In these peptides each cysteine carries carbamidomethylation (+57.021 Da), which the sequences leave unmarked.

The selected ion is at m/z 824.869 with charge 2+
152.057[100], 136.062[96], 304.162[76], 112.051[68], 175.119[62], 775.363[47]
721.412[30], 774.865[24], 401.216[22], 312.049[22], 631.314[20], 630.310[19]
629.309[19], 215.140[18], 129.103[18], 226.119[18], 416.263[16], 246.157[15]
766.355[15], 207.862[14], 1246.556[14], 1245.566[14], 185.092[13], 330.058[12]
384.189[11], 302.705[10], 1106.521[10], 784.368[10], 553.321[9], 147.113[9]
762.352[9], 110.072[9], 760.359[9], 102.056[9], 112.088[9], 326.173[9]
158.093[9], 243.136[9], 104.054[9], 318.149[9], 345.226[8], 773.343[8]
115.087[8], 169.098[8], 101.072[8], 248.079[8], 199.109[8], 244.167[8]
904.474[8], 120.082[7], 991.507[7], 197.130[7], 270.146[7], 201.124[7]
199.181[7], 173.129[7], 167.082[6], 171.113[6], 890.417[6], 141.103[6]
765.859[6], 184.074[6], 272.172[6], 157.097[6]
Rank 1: ELTTDSNS[Phospho]PAHAVAR
Confidence in the match: 85%
Alternatives: ELTTDS[Phospho]NSPAHAVAR 10%
Localization is not certain.
Calculated mass: 1647.7254 Da
Annotated peaks for the leading candidate: y1 175.119, y7 721.412, a2 215.140, y4 416.263, y2 246.157, y5 553.321, H immonium 110.072, a1 102.056, R-NH3 immonium 112.088, b3-H2O 326.173, y1-NH3 158.093, b2 243.136, y3 345.226, y9-H3PO4 904.474, y10-H3PO4 991.507

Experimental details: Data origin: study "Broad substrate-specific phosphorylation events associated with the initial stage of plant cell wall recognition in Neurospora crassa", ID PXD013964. The origin of the sample is Neurospora crassa. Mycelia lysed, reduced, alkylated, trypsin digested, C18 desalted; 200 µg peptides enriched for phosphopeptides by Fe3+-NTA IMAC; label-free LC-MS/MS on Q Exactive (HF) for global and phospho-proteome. Sample details: strain: FGSC 2489; genotype: wild type; medium: Vogel's salts, pre-grown on 2% sucrose; treatment: D-xylose; dose: 2 mM; time: 2 minute; extract: IMAC phosphopeptide enrichment.